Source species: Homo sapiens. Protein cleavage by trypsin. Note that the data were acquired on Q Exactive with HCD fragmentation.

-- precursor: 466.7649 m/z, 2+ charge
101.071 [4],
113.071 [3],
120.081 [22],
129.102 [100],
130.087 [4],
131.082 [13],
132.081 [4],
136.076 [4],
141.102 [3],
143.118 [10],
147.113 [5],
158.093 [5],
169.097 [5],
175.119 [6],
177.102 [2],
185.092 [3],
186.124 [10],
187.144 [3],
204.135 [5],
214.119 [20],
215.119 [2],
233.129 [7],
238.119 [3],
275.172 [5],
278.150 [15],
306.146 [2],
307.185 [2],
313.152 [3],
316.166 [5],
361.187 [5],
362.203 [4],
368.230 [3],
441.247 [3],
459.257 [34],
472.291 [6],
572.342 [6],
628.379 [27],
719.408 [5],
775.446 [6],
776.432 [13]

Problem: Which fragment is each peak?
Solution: {"y1": 147.11, "y2": 204.14, "y3": 275.17, "y4": 362.20, "y5": 459.26, "y6": 572.34, "y7": 719.41, "y8": 776.43, "b2": 214.12, "b3": 361.19, "y1-NH3": 130.09, "y5-H2O": 441.25, "a1": 129.10, "a2": 186.12, "internal PS": 185.09, "internal PSAG": 313.15, "immonium F": 120.08, "b2 isotope": 215.12}

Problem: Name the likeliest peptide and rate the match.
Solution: [+57.0215]-VGFLPSAGK
Certainty: very likely

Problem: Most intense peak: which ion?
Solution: m/z 129.102 corresponds to a1, i.e. the first residue (V), charge 1+, minus CO.

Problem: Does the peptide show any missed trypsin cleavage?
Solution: No.

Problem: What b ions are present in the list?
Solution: b2 and b3.

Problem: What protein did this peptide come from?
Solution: Acylamino-acid-releasing enzyme (APEH, P13798), residues 435 to 443.